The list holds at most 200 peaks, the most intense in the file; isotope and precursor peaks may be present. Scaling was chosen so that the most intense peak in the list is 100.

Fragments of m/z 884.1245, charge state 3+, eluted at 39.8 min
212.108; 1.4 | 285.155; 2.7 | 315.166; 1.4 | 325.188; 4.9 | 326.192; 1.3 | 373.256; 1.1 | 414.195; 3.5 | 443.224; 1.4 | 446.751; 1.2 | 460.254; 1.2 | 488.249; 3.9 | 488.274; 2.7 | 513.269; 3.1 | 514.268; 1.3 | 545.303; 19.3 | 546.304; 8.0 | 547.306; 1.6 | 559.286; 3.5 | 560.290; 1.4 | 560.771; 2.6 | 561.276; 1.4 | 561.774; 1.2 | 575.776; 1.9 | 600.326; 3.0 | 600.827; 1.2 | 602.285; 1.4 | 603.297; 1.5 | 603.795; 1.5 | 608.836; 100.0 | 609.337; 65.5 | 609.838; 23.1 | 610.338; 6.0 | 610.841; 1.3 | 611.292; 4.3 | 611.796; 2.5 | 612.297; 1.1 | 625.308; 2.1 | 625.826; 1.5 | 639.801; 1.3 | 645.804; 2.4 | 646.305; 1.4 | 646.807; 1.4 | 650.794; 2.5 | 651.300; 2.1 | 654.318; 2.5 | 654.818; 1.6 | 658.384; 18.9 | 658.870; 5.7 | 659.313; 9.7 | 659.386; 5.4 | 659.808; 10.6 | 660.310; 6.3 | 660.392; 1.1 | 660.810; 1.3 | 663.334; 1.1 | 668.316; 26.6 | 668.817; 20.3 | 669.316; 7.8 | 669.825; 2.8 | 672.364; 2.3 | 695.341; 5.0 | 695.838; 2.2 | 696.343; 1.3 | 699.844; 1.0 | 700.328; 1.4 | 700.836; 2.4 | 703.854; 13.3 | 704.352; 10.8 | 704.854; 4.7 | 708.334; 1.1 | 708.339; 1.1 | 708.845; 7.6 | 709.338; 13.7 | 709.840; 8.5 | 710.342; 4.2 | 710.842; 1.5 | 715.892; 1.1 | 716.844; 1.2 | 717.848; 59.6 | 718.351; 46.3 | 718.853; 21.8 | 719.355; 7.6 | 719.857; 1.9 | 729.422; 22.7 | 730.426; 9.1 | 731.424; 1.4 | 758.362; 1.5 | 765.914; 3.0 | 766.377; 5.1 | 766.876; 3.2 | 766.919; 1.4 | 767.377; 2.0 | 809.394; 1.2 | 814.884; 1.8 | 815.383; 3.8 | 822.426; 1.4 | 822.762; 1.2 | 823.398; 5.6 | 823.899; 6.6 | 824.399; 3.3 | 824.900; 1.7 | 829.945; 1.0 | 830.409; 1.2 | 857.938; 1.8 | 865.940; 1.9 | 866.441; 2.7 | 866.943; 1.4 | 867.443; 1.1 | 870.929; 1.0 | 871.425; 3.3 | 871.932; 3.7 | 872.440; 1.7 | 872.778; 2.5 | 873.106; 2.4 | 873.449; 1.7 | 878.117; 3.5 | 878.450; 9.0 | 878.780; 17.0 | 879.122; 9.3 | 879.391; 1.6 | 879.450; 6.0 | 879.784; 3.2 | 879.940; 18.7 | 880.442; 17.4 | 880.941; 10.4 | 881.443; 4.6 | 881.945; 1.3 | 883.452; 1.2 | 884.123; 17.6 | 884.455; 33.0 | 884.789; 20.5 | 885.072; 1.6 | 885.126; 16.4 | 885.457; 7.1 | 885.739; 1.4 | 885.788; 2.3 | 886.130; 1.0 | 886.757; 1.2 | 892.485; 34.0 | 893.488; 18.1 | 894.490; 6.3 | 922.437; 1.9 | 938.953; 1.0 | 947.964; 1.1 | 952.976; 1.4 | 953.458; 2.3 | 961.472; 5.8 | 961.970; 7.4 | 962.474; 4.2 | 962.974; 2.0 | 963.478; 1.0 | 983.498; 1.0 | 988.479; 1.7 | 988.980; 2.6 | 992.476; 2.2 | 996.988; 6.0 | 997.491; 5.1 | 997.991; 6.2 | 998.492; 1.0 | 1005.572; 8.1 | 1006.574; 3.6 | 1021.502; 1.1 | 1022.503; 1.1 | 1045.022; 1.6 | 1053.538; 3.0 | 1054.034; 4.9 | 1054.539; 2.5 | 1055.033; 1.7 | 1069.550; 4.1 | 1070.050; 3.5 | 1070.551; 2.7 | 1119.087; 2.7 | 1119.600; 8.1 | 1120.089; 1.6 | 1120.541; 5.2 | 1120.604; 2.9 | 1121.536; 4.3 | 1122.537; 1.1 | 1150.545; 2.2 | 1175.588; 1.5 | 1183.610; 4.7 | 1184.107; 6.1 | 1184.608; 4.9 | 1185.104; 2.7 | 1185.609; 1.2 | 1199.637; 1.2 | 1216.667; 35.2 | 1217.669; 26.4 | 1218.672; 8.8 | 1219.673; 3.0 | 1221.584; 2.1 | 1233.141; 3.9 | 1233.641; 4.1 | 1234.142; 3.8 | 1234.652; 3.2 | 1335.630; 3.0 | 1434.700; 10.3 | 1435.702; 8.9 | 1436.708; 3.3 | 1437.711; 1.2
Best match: GQVEVNDHLQTNVPNIYAIGDVVR (very strong)
Molecular formula: C115H184N34O38 | Calculated mass: 2649.3511 Da | Precursor error: +0.2 ppm | Share of listed intensity explained: 88% | Cleavages seen: 18 of 23 | Precursor neutral mass: 2649.352 Da | Residues the ladder does not order: G1-Q2, N6-H8, V22-R24
Fragment annotation:
* 285.155 = b3
* 315.166 = internal TNV
* 325.188 = internal PNI
* 326.192 = internal PNI isotope
* 373.256 = y3
* 414.195 = b4
* 443.224 = internal QTNV
* 446.751 = y8^2+
* 488.249 = internal PNIY
* 488.274 = y4
* 513.269 = b5
* 514.268 = b5 isotope
* 545.303 = y5
* 546.304 = y5 isotope
* 547.306 = y5 2nd isotope
* 559.286 = internal PNIYA
* 560.290 = internal PNIYA isotope
* 560.771 = b10^2+
* 561.276 = b10^2+ isotope
* 561.774 = b10^2+ 2nd isotope
* 600.326 = y11-17^2+
* 600.827 = y11-17^2+ isotope
* 602.285 = b11-18^2+
* 608.836 = y11^2+
* 609.337 = y11^2+ isotope
* 609.838 = y11^2+ 2nd isotope
* 610.338 = y11^2+ 3rd isotope
* 611.292 = b11^2+
* 611.796 = b11^2+ isotope
* 612.297 = b11^2+ 2nd isotope
* 658.384 = y6
* 659.313 = b12-18^2+
* 659.386 = y6 isotope
* 659.808 = b12-17^2+
* 660.310 = b12-17^2+ isotope
* 660.392 = y6 2nd isotope
* 660.810 = b12-17^2+ 2nd isotope
* 668.316 = b12^2+
* 668.817 = b12^2+ isotope
* 669.316 = b12^2+ 2nd isotope
* 708.845 = b13-18^2+
* 709.338 = b13-17^2+
* 709.840 = b13-17^2+ isotope
* 710.342 = b13-17^2+ 2nd isotope
* 710.842 = b13-17^2+ 3rd isotope
* 717.848 = b13^2+
* 718.351 = b13^2+ isotope
* 718.853 = b13^2+ 2nd isotope
* 719.355 = b13^2+ 3rd isotope
* 729.422 = y7
* 730.426 = y7 isotope
* 731.424 = y7 2nd isotope
* 765.914 = y14^2+
* 766.377 = b14^2+
* 766.876 = b14^2+ isotope
* 767.377 = b14^2+ 2nd isotope
* 814.884 = b15-17^2+
* 822.426 = y22^3+
* 822.762 = y22^3+ isotope
* 823.398 = b15^2+
* 823.899 = b15^2+ isotope
* 824.399 = b15^2+ 2nd isotope
* 824.900 = b15^2+ 3rd isotope
* 829.945 = y15^2+
* 870.929 = b16-18^2+
* 871.425 = b16-17^2+
* 871.932 = b16-17^2+ isotope
* 872.440 = b16-17^2+ 2nd isotope
* 878.117 = precursor-18^3+
* 878.450 = precursor-17^3+
* 878.780 = precursor-17^3+ isotope
* 879.122 = precursor-17^3+ 2nd isotope
* 879.391 = b8
* 879.450 = precursor-17^3+ 3rd isotope
* 879.940 = b16^2+
* 880.442 = b16^2+ isotope
* 880.941 = b16^2+ 2nd isotope
* 881.443 = b16^2+ 3rd isotope
* 884.123 = precursor^3+
* 884.455 = precursor^3+ isotope
* 884.789 = precursor^3+ 2nd isotope
* 885.126 = precursor^3+ 3rd isotope
* 892.485 = y8
* 893.488 = y8 isotope
* 894.490 = y8 2nd isotope
* 961.472 = b17^2+
* 961.970 = b17^2+ isotope
* 962.474 = b17^2+ 2nd isotope
* 962.974 = b17^2+ 3rd isotope
* 988.479 = b18-17^2+
* 988.980 = b18-17^2+ isotope
* 992.476 = b9
* 996.988 = b18^2+
* 997.491 = b18^2+ isotope
* 997.991 = b18^2+ 2nd isotope
* 998.492 = b18^2+ 3rd isotope
* 1005.572 = y9
* 1006.574 = y9 isotope
* 1045.022 = b19-17^2+
* 1053.538 = b19^2+
* 1054.034 = b19^2+ isotope
* 1054.539 = b19^2+ 2nd isotope
* 1055.033 = b19^2+ 3rd isotope
* 1069.550 = y19^2+
* 1070.050 = y19^2+ isotope
* 1070.551 = y19^2+ 2nd isotope
* 1119.087 = y20^2+
* 1119.600 = y10
* 1120.541 = b10
* 1120.604 = y10 isotope
* 1121.536 = b10 isotope
* 1122.537 = b10 2nd isotope
* 1183.610 = y21^2+
* 1184.107 = y21^2+ isotope
* 1184.608 = y21^2+ 2nd isotope
* 1185.104 = y21^2+ 3rd isotope
* 1199.637 = y11-17
* 1216.667 = y11
* 1217.669 = y11 isotope
* 1218.672 = y11 2nd isotope
* 1219.673 = y11 3rd isotope
* 1221.584 = b11
* 1233.141 = y22^2+
* 1233.641 = y22^2+ isotope
* 1234.142 = y22^2+ 2nd isotope
* 1234.652 = y22^2+ 3rd isotope
* 1335.630 = b12
* 1434.700 = b13
* 1435.702 = b13 isotope
* 1436.708 = b13 2nd isotope
* 1437.711 = b13 3rd isotope

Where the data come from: Species: Flavobacterium sp. F52. Sample conditions: material: whole cells; medium: minimal A medium with glucose. Proteolytic enzyme: trypsin. What were the spectra measured on? Orbitrap Fusion.